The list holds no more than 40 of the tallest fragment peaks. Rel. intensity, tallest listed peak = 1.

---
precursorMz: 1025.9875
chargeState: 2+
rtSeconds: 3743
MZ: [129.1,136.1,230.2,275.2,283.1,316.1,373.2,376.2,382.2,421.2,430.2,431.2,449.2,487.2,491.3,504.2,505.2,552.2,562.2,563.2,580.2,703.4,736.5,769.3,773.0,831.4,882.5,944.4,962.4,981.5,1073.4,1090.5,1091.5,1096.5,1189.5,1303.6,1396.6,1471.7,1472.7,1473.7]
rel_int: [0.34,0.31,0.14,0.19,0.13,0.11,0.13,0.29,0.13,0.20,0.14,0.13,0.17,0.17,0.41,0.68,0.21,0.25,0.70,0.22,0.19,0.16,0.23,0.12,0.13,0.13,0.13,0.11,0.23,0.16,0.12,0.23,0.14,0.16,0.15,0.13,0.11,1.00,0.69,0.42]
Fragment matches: 275.2 y3 | 376.2 y4 | 491.3 y5 | 703.4 y7 | 831.4 y8 | 962.4 y9 | 1090.5 y10 | 1189.5 y11 | 1303.6 y12 | 1471.7 y14 | 736.5 y14^2+ | 449.2 b6 | 580.2 b7 | 129.1 y2-18 | 1073.4 y10-17 | 562.2 b7-18 | 421.2 a6 | 552.2 a7 | 136.1 Y immonium | 563.2 b7-18 isotope | 1091.5 y10 isotope | 1472.7 y14 isotope
Best candidate: GGYGGGMPANVQMQLVDTKAG
Confidence: 99%
Formula: C86H139N25O29S2 | Theoretical neutral mass: 2049.9612 Da | Matched intensity: 66% | Backbone bonds with an ion: 11 of 20 | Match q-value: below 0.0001

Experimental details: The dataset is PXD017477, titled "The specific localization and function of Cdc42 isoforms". Material from Homo sapiens was analysed. Experimental condition: strain: HEK; material: cell lysate; extract: GFP-Trap immunoprecipitation, on-bead trypsin/LysC digest; time: 2 days after transfection. Enzymatic digestion was performed using trypsin. Instrument = Orbitrap Fusion; fragmentation = HCD. Fragments were measured at unit resolution, so match them within 0.5 m/z.